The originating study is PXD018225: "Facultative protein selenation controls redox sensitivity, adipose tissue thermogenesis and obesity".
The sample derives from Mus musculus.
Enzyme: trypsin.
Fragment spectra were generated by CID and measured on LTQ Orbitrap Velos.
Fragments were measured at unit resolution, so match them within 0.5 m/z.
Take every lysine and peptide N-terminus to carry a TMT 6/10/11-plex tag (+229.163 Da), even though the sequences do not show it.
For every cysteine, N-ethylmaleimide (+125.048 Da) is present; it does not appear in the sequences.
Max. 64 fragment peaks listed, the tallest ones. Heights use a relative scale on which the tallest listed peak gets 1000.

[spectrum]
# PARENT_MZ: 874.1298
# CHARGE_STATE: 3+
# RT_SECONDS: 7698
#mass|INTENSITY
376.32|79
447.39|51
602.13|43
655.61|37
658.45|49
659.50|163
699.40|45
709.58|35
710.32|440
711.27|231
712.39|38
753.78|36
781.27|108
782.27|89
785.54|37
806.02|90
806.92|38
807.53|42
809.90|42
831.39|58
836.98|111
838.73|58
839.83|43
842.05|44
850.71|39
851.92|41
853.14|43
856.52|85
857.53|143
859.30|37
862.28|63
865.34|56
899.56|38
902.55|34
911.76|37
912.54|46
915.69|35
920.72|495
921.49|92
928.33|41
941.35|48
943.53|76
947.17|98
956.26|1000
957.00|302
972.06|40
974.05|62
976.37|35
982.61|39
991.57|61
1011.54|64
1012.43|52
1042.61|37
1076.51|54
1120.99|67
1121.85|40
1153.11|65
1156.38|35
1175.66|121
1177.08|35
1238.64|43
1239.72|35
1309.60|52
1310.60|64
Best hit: YSQYLQLLASDTQVAPCLPR
Est. probability: 90%
Calculated mass: 2619.3570 Da; Explained intensity: 44%; Bonds covered: 4 of 19; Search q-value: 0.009; Protein match: DNA-directed RNA polymerase, mitochondrial (Polrmt, Q8BKF1); Protein's organism: Mus musculus
Peak annotations:
* 710.32 = y5
* 711.27 = y5+i
* 781.27 = y6
* 856.52 = a5
* 920.72 = b14^2
* 947.17 = b15-18^2
* 956.26 = b15^2
* 1238.64 = b8
* 1239.72 = b8+i
* 1309.60 = b9